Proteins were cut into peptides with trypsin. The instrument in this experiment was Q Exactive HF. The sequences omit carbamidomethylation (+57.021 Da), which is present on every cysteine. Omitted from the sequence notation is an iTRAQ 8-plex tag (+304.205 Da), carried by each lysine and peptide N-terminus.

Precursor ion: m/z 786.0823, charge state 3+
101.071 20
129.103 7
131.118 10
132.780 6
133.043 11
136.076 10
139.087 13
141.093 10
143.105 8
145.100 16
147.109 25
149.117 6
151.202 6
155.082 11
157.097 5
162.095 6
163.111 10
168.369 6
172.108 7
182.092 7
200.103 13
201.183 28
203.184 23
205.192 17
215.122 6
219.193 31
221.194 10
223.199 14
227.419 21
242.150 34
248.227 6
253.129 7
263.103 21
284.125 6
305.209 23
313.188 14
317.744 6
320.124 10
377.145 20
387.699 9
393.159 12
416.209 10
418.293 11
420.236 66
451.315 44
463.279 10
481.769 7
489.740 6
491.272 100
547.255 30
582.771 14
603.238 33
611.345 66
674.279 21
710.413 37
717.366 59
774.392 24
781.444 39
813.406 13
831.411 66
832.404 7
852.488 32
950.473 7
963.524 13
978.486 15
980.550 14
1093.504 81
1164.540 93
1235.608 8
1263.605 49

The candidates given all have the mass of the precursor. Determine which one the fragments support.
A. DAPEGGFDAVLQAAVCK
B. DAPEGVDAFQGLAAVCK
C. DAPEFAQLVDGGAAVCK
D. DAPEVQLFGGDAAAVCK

A: DAPEGGFDAVLQAAVCK. b and y ions that find a matching peak: 15 for A, 9 for B, 8 for C and 8 for D.

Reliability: very high, 99%
Fragment annotation: Imm-Q = 101.071 | Imm-C(cam) = 133.043 | QA-CO internal = 172.108 | QA internal = 200.103 | LQ internal = 242.150 | FD internal = 263.103 | whole tag = 305.209 | LQA internal = 313.188 | GFD internal = 320.124 | GGFD internal = 377.145 | b(1)+ = 420.236 | y(1)+ = 451.315 | a(2)+ = 463.279 | b(2)+ = 491.272 | PEGGFD internal = 603.238 | y(2)+ = 611.345 | y(3)+ = 710.413 | b(4)+ = 717.366 | b(5)+ = 774.392 | y(4)+ = 781.444 | b(6)-H2O+ = 813.406 | b(6)+ = 831.411 | y(5)+ = 852.488 | y(6)-NH3+ = 963.524 | b(7)+ = 978.486 | y(6)+ = 980.550 | b(8)+ = 1093.504 | b(9)+ = 1164.540 | a(10)+ = 1235.608 | b(10)+ = 1263.605